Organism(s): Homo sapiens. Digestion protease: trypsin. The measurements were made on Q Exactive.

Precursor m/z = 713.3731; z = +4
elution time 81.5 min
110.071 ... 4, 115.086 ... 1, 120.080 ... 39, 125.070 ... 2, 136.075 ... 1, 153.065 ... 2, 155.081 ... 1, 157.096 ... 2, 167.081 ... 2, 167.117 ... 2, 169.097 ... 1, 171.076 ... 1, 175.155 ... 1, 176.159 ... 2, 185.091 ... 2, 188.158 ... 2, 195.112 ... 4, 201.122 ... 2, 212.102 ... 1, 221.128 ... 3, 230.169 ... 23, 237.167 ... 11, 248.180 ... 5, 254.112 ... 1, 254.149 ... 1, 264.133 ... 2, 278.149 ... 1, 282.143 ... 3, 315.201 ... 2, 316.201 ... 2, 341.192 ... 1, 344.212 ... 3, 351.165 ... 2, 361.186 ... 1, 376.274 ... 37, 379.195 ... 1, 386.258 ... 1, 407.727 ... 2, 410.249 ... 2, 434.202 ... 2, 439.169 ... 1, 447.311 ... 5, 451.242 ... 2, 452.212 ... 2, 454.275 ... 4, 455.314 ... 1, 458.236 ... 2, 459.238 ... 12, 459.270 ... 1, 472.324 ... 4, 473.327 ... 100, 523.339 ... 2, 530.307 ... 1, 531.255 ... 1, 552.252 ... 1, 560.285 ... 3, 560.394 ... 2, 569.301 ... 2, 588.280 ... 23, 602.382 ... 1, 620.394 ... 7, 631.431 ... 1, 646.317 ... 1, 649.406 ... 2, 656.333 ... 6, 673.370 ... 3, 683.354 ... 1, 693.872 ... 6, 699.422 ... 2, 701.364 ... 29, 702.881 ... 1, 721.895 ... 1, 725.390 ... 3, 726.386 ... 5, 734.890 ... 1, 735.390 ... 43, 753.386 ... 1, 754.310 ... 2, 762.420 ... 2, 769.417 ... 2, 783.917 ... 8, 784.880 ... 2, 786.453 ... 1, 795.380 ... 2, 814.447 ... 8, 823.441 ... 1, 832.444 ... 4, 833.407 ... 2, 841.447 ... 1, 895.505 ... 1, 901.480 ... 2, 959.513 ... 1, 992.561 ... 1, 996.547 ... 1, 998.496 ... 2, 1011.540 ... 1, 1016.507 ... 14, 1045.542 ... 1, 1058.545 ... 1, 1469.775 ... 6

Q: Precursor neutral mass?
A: It is 2849.463 Da, since (m/z − 1.00728) × 4 gives that value.

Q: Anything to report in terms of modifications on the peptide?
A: Yes, the peptide carries a TMT 6/10/11-plex tag on the N-terminus, phosphorylation on T11 and a TMT 6/10/11-plex tag on K21.

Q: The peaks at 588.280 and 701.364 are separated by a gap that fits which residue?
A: The residue mass of leucine or isoleucine (L/I) is 113.084, which matches the gap of 113.084.

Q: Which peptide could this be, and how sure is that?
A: {"(tmt)-NDELLSDLTRT(ph)PPPPSSTFPK(tmt)": "98%"}

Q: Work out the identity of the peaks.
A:
- y1, 376.274
- y2, 473.327
- y2++, 237.167
- y3, 620.394
- y6, 895.505
- y7, 992.561
- b1, 344.212
- b2, 459.238
- b3, 588.280
- b4, 701.364
- b5, 814.447
- b6, 901.480
- b7, 1016.507
- b10++, 693.872
- y2-H2O, 455.314
- y3-H2O, 602.382
- b4-H2O, 683.354
- b7-H2O, 998.496
- b11-H3PO4, 1469.775
- b11-H3PO4++, 735.390
- b12-H3PO4++, 783.917
- b13-H3PO4++, 832.444
- a3, 560.285
- a4, 673.370
- a5, 786.453
- int(PS-CO), 157.096
- int(PS-H2O), 167.081
- int(PP-CO), 167.117
- int(PS), 185.091
- int(PP), 195.112
- int(LS), 201.122
- int(PPS-H2O), 264.133
- int(PPS), 282.143
- int(PPPS), 379.195
- int(TRT(ph)), 439.169
- int(LTRT(ph)), 552.252
- imm. F, 120.080
- cleaved tag, 230.169

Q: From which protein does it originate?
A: Pleckstrin homology-like domain family B member 2 (PHLDB2, Q86SQ0), residues 540 to 560.

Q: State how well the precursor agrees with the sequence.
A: Computed m/z 713.3727, giving +0.5 ppm error.

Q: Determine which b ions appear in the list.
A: b1, b2, b3, b4, b5, b6, b7 and b10.

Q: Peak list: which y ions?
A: y1, y2, y3, y6 and y7.